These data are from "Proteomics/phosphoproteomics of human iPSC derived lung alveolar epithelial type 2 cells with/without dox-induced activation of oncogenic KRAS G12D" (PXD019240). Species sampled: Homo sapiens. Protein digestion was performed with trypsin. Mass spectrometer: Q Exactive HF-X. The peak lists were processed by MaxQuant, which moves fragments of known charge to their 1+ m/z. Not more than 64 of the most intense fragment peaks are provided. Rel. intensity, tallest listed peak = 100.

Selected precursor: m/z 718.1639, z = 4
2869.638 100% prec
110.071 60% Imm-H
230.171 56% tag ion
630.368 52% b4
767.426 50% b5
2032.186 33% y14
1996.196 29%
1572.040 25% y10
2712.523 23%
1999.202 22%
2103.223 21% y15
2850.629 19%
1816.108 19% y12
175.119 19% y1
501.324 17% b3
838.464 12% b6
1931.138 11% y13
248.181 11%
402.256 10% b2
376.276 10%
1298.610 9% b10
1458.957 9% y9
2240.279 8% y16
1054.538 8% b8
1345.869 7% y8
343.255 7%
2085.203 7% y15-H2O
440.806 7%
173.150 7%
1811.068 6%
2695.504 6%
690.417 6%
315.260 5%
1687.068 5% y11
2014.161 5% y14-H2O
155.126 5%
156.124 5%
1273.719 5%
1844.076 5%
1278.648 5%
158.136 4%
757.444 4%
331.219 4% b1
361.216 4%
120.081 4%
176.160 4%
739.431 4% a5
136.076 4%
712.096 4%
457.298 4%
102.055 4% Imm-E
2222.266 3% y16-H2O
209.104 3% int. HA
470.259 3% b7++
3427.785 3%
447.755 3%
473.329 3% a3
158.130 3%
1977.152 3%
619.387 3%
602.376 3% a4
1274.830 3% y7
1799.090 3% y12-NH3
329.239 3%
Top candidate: [TMT6plex]-TAVEHATDEDILAK[TMT6plex]GK[TMT6plex]QSIR - 0.99
Elemental formula: C116[13C]12H216N31[15N]3O39; Calculated mass: 2868.6278 Da; Bond coverage: 14 of 19; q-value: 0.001; Stretches of unproven order: K14-I19